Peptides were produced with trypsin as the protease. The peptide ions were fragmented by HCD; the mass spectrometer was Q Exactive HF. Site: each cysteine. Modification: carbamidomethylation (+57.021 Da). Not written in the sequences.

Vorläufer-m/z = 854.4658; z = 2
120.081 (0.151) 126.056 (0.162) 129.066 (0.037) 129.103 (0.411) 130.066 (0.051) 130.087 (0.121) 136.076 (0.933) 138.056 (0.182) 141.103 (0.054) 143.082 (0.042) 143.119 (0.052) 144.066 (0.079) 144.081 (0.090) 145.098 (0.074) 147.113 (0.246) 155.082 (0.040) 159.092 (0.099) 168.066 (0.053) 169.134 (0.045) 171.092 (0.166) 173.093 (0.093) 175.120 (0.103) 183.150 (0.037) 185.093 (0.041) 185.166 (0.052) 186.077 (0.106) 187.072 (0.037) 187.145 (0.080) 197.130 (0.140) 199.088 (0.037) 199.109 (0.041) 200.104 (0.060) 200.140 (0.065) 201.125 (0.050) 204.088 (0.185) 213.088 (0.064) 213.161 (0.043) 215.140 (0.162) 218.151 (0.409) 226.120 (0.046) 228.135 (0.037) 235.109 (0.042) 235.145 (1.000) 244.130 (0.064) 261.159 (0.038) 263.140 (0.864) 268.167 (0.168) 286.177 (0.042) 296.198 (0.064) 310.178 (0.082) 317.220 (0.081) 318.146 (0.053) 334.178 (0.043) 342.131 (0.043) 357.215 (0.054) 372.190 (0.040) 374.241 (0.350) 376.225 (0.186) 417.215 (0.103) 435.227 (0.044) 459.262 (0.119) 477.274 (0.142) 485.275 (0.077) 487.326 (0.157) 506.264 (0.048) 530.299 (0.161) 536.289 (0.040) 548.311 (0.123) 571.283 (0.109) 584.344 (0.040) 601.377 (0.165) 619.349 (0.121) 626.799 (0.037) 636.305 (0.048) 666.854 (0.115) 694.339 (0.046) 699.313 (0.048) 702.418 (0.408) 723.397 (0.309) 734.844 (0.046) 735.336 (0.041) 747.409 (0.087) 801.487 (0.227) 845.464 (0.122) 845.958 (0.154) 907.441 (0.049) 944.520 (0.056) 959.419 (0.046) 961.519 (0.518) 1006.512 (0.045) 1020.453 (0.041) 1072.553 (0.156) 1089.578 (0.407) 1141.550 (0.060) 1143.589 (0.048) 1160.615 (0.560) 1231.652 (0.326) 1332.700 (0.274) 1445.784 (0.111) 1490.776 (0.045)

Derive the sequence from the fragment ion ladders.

Neutral precursor mass: 1706.917 Da, from m/z 854.4658 at charge 2+.

y series from the C-terminal end, starting value H2O + H+ (19.018):
y1 147.113: +128.095 = K
y2 218.151: +71.038 = A
y3 317.220: +99.069 = V
y4 374.241: +57.021 = G
y5 487.326: +113.085 = L/I
y7 702.418: +215.092 = maybe N + T, or Q + S; order not shown
y8 801.487: +99.069 = V
y9 961.519: +160.032 = C(+57.02)
y10 1089.578: +128.059 = Q
y11 1160.615: +71.037 = A
y12 1231.652: +71.037 = A
y13 1332.700: +101.048 = T
y14 1445.784: +113.084 = L/I
Intact peptide (MH+) less the final y ion: 262.14 = maybe V + Y; order not shown

b series, read from the N-terminus, beginning at a proton (1.007):
b2 263.140: +262.133 = maybe V + Y; order not shown
b3 376.225: +113.085 = L/I
b4 477.274: +101.049 = T
b5 548.311: +71.037 = A
b6 619.349: +71.038 = A
b7 747.409: +128.060 = Q
b8 907.441: +160.032 = C(+57.02)
b9 1006.512: +99.071 = V
b(n) 1490.776: +484.264 = an unassigned stretch
Between the last b ion and the whole peptide (MH+ - H2O): 199.14 = maybe A + K; order not shown

Putting the steps together: [gap 262.133]LTAAQCV[gap 215.092]LGVAK. This is not a full sequence. L is written for L/I.

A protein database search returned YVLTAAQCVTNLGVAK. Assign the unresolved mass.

The gap of 262.133 is YV, calculated 262.132.
The gap of 215.092 is TN, calculated 215.091.
Peptide mass: 1706.903 Da (calculated).

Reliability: 0.99
Fragment annotation:
129.10 → y1-H2O
130.09 → y1-NH3
136.08 → immonium Y
143.08 → internal AA
145.10 → internal TA-CO
147.11 → y1
155.08 → internal TA-H2O
173.09 → internal TA
185.17 → internal VL-CO
187.15 → internal LT-CO
197.13 → internal LT-H2O
200.10 → internal AQ
200.14 → y2-H2O
201.13 → y2-NH3
213.16 → internal VL
215.14 → internal LT
218.15 → y2
226.12 → internal TAA-H2O
228.14 → internal NL
235.15 → a2
244.13 → internal TAA
263.14 → b2
268.17 → internal LTA-H2O
286.18 → internal LTA
317.22 → y3
357.22 → y4-NH3
372.19 → internal TAAQ
374.24 → y4
376.23 → b3
459.26 → b4-H2O
477.27 → b4
487.33 → y5
530.30 → b5-H2O
536.29 → y10-H2O++
548.31 → b5
584.34 → y6-NH3
619.35 → b6
666.85 → y13++
702.42 → y7
723.40 → y14++
747.41 → b7
801.49 → y8
845.46 → precursor-H2O++
845.96 → precursor-H2O++ 13C
907.44 → b8
961.52 → y9
1006.51 → b9
1072.55 → y10-NH3
1089.58 → y10
1143.59 → y11-NH3
1160.62 → y11
1231.65 → y12
1332.70 → y13
1445.78 → y14
1490.78 → b14